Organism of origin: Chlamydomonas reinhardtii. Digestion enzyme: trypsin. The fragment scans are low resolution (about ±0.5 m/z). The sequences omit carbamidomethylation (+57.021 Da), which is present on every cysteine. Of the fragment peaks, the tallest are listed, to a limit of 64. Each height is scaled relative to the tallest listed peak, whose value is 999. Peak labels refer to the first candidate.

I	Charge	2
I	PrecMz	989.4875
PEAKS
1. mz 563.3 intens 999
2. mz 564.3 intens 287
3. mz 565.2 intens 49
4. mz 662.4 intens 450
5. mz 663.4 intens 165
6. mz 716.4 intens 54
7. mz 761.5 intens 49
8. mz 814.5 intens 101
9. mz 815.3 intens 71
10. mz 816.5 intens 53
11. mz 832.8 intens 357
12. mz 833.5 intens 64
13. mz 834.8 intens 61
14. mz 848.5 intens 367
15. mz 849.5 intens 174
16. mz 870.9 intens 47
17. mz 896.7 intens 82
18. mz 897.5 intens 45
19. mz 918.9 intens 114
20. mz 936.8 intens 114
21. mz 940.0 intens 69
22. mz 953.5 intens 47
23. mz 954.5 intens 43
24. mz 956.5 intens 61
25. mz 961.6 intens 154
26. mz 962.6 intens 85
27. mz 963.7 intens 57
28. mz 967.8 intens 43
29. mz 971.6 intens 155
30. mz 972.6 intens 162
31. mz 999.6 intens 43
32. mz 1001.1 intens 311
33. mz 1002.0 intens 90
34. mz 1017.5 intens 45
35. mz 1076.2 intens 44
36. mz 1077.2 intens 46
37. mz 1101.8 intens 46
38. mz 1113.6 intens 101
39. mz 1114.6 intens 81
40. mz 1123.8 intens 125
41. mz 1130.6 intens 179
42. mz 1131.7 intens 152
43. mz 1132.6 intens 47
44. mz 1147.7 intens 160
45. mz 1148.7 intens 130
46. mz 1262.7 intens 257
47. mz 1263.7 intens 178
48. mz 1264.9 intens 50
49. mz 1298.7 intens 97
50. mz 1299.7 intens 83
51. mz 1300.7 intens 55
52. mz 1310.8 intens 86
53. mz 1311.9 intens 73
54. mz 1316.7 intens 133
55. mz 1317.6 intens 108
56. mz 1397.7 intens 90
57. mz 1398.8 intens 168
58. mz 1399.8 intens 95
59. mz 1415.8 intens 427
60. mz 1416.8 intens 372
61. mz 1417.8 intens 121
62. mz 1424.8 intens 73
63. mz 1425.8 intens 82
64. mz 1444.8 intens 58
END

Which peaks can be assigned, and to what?
mz,ion
563.3,y4
662.4,y5
761.5,y6
848.5,y7
961.6,y8
1147.7,y9
1310.8,y10
1424.8,y11
832.8,y14++
896.7,y15++
1017.5,b9
1130.6,b10
1316.7,b12
1415.8,b13
814.5,b8-NH3
999.6,b9-H2O
1113.6,b10-NH3
1298.7,b12-H2O
1397.7,b13-H2O
1398.8,b13-NH3
564.3,y4 13C
663.4,y5 13C
849.5,y7 13C
962.6,y8 13C
1114.6,b10-NH3 13C
1131.7,b10 13C
1148.7,y9 13C
1311.9,y10 13C
1317.6,b12 13C
1399.8,b13-NH3 13C
1416.8,b13 13C

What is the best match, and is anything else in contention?
ADQPAANYWISVVPQYR, 99%

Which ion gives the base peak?
m/z 563.3 is due to y4, that is, the last 4 residues (PQYR), charge 1+.

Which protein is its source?
Laccase (CHLRE_01g031500v5, A0A2K3E6T3), residues 365 to 381.

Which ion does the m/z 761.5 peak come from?
m/z 761.5 corresponds to y6, i.e. the last 6 residues (VVPQYR), charge 1+.